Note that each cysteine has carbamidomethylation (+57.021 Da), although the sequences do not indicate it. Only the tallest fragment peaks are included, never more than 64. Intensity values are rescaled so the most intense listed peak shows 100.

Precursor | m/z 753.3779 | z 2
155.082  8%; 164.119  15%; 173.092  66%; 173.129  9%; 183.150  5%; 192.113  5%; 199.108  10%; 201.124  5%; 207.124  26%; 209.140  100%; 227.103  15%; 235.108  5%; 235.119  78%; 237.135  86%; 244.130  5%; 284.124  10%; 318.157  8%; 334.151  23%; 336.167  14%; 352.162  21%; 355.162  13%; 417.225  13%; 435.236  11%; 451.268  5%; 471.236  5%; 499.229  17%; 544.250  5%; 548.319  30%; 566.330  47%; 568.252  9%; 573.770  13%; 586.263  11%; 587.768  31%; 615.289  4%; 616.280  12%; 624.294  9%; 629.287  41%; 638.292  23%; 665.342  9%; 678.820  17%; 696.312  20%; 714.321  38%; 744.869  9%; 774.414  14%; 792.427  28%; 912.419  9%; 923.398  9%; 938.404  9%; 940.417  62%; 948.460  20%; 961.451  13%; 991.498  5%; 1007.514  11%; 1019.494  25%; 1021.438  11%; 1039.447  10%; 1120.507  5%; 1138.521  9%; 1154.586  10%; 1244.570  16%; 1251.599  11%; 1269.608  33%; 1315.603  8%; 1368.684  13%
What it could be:
- HVDFSQPEPHTVL: 90%
Formula: C68H100N18O21
Theoretical neutral mass: 1504.7310 Da
Share of listed intensity explained: 74%
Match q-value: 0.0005
From protein: Semaphorin-7A (Sema7a, Q9QUR8)
Location: 63-75
Protein's organism: Mus musculus
Measured neutral mass: 1504.741 Da
Residues whose order the peaks leave open: P7-E8, P9-H10, V12-L13
Explained peaks: a2 209.14 | b2 237.14 | internal PH 235.12 | b8 940.42 | y5 566.33 | b11-H2O++ 629.29 | b6 714.32 | y11 1269.61 | b10++ 587.77 | y5-H2O 548.32 | y7 792.43 | internal PH-CO 207.12 | b11++ 638.29 | b3-H2O 334.15 | b3 352.16 | b6-H2O 696.31 | b4 499.23 | b12-H2O++ 678.82 | internal PE 227.10 | internal PHT 336.17 | y7-H2O 774.41 | internal QPE 355.16 | y12 1368.68 | b5 586.26 | internal PHTV 435.24 | y9 1007.51 | y11-H2O 1251.60 | internal PE-CO 199.11 | y10 1154.59 | a8 912.42 | internal TV-CO 173.13 | b8-NH3 923.40 | b5-H2O 568.25 | internal PHT-H2O 318.16 | y4-H2O 451.27 | internal TV 201.12 | a4 471.24 | internal FS 235.11

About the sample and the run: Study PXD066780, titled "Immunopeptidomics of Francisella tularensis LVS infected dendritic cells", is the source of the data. Protease digestion: not performed. Acquisition instrument: Q Exactive.